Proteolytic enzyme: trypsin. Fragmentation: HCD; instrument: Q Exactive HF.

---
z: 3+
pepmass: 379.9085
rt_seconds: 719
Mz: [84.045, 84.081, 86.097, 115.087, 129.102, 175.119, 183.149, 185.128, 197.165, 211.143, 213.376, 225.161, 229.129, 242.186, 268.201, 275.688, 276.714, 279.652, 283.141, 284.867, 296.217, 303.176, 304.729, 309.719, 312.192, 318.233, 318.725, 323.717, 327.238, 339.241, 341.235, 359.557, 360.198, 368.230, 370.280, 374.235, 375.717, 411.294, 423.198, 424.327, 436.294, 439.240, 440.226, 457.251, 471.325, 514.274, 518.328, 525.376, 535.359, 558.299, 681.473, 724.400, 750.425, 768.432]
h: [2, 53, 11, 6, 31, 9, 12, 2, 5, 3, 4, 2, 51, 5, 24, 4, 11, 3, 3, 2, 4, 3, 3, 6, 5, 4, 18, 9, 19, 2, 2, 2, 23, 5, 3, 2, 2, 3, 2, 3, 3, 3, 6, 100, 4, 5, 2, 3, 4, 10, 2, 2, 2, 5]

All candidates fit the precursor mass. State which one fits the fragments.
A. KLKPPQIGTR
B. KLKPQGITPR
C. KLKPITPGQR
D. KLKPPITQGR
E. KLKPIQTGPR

C; KLKPITPGQR.

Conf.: very high, 99%
Ion assignments: 457.251 y4, 84.081 immonium K-NH3, 229.129 y4²⁺, 360.198 y3, 183.149 int PI-CO, 86.097 immonium L/I, 558.299 y5, 175.119 y1, 440.226 y4-NH3, 312.192 int PIT, 768.432 y7, 242.186 b2, 283.141 int PGQ, 279.652 y5²⁺, 370.280 b3, 211.143 int PI, 303.176 y2, 439.240 y4-H2O, 225.161 b2-NH3, 375.717 y7-H2O²⁺, 681.473 b6, 339.241 int LKP, 341.235 b6²⁺, 750.425 y7-H2O, 374.235 prec-NH3³⁺, 84.045 immonium Q-NH3